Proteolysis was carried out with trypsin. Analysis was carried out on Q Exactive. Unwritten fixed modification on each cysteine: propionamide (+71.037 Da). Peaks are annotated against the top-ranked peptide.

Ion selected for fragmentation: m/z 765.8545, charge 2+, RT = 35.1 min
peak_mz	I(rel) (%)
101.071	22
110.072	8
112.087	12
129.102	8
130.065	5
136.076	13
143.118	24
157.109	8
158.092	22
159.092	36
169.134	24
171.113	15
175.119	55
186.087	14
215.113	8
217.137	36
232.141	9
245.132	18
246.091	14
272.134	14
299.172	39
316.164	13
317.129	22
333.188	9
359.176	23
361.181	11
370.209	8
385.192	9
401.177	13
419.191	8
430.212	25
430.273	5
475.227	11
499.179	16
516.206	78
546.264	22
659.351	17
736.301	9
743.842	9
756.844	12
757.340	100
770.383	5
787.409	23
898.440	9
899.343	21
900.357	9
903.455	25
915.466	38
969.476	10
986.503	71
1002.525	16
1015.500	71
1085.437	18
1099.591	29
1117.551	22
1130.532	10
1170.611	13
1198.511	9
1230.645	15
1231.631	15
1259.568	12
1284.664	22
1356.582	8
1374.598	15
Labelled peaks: 175.119 is y1+ +R, 232.141 is y2+ +G, 333.188 is y3+ +T, 1015.500 is y8+, 1130.532 is y9+ +D, 1259.568 is y10+ +E, 1374.598 is y11+ +D, 272.134 is b2+ +RD, 401.177 is b3+ +E, 516.206 is b4+ +D, 736.301 is b6+ +GY, 899.343 is b7+ +Y, 1085.437 is b8+ +W, 1198.511 is b9+ +I, 1356.582 is b11+ +TG, 157.109 is y1-H2O+, 158.092 is y1-NH3+, 215.113 is y2-NH3+, 316.164 is y3-NH3+, 499.179 is b4-NH3+, 756.844 is precursor-H2O++, 757.340 is precursor-NH3++, 112.087 is R-NH3 immonium, 136.076 is Y immonium, 159.092 is W immonium
Putative IDs:
1) RDEDGYYWITGR, probability 0.99
Monoisotopic mass: 1529.6899 Da
Order not shown by the fragments: G5-Y6
Probable co-eluting peptide: GIQLDVSEQELAAR (2+), giving 171.113 is b2+, 299.172 is b3+, 903.455 is y8+, 1002.525 is y9+, 1117.551 is y10+